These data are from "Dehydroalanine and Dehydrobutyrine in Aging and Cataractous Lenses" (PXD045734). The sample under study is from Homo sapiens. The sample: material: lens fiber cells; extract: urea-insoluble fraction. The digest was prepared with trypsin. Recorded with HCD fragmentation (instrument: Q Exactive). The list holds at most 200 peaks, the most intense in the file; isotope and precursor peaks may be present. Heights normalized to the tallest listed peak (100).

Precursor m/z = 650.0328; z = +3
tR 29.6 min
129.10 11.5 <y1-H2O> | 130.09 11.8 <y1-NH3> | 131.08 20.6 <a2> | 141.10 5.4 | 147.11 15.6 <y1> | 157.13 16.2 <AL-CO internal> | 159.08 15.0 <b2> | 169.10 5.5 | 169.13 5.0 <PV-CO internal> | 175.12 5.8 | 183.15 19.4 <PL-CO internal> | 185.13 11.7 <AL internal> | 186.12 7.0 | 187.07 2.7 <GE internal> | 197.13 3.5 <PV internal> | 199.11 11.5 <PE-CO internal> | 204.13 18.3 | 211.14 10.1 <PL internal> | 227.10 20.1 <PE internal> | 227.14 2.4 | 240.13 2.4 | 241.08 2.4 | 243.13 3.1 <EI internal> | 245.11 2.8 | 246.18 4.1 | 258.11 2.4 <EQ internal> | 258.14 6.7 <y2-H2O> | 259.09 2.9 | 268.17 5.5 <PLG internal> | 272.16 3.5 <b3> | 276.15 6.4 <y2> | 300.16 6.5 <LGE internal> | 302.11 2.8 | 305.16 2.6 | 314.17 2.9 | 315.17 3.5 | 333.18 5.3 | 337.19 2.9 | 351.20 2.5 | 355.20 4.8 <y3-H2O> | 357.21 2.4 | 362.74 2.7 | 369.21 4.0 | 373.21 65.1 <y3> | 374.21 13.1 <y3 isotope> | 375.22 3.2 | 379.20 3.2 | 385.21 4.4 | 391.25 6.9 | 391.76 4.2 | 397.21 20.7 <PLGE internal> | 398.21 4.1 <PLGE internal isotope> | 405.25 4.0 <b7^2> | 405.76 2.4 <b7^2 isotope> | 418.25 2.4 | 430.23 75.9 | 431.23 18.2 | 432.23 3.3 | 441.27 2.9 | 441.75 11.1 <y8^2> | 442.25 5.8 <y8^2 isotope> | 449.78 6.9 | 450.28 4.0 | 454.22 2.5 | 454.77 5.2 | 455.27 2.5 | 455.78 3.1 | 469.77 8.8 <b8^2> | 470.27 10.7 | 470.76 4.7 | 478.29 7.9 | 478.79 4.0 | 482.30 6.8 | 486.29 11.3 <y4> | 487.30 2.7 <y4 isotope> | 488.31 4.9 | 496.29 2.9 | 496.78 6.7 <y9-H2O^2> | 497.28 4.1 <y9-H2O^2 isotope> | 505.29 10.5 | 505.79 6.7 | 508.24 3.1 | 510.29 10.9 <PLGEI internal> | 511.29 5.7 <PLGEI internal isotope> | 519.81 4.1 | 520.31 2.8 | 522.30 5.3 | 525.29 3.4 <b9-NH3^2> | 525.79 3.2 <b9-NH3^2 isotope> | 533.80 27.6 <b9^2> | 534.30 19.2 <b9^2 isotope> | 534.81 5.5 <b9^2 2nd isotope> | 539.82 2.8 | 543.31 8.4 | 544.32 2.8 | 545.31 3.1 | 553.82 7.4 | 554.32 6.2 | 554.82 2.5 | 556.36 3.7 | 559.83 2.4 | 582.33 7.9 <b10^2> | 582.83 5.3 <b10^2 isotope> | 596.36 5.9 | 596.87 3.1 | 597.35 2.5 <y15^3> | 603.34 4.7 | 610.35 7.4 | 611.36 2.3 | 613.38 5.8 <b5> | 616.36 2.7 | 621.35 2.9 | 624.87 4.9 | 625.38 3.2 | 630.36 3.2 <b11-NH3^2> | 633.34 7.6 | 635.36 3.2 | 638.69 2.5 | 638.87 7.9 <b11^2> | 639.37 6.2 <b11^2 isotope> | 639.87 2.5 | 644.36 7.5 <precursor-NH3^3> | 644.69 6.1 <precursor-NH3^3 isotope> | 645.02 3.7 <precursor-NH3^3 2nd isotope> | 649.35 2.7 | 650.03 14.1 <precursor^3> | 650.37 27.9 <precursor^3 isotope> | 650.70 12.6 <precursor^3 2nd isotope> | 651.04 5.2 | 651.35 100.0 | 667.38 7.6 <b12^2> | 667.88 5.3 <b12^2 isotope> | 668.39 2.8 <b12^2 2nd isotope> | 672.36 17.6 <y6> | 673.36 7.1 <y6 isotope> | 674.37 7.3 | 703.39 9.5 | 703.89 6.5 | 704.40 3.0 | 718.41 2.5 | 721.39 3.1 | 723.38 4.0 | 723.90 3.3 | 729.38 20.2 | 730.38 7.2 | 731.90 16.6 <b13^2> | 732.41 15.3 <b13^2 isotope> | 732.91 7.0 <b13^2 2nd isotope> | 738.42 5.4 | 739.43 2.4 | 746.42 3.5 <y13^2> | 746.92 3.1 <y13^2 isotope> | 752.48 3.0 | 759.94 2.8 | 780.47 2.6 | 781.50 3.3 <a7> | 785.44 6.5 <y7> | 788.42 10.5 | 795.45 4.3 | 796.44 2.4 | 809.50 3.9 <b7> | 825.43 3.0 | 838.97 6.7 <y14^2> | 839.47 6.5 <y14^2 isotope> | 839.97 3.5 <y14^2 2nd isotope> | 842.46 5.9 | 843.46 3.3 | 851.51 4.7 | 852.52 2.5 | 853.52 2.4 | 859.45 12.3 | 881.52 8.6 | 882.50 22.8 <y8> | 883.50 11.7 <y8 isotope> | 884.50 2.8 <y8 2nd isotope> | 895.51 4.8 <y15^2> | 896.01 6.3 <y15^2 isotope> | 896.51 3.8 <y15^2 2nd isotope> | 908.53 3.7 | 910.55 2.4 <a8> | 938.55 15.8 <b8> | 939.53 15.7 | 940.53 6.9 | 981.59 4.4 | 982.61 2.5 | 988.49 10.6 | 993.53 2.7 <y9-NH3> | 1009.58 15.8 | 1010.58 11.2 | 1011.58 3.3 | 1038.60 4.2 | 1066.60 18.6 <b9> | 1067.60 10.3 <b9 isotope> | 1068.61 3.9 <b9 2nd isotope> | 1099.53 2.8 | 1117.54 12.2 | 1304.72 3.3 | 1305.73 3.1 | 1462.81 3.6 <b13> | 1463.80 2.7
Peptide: SALK[+57.0215]RPVEQPLGEIPEK
Assignment confidence: 85%
Mods: carbamidomethylation on K4
Precursor error: -1.2 ppm
Intensity explained: 51%
Cleavages seen: 14 of 16
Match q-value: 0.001
Source protein: Gap junction alpha-8 protein (GJA8, P48165)
Protein positions: 234-250
Taxon: Homo sapiens
Order not fixed by the main ion series: S1-A2, P6-V7